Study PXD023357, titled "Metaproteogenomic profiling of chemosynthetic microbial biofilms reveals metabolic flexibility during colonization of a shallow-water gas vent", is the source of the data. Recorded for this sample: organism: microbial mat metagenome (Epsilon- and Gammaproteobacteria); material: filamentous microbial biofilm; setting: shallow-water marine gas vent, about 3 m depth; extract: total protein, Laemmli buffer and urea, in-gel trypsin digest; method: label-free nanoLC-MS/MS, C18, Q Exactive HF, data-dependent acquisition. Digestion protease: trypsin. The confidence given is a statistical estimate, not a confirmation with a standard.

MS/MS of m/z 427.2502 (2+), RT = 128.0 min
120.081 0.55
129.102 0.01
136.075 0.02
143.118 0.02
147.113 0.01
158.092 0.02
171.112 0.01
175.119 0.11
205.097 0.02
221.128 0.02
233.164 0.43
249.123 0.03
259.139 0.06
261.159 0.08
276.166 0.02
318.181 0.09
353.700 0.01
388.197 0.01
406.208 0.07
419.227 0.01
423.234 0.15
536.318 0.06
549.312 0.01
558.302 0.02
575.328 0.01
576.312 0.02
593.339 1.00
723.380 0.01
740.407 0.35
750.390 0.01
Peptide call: LFGIFTR - 90%
Calculated mass: 852.4858 Da; Cleavages seen: 6 of 6; Observed mass: 852.486 Da
Peak identities: 120.081 F immonium, 143.118 internal GI-CO, 158.092 y1-NH3, 171.112 internal GI, 175.119 y1, 205.097 internal FG, 221.128 internal FT-CO, 233.164 a2, 249.123 internal FT, 259.139 y2-NH3, 261.159 b2, 276.166 y2, 318.181 b3, 406.208 y3-NH3, 419.227 internal GIFT, 423.234 y3, 536.318 y4, 575.328 y5-H2O, 576.312 y5-NH3, 593.339 y5, 723.380 y6-NH3, 740.407 y6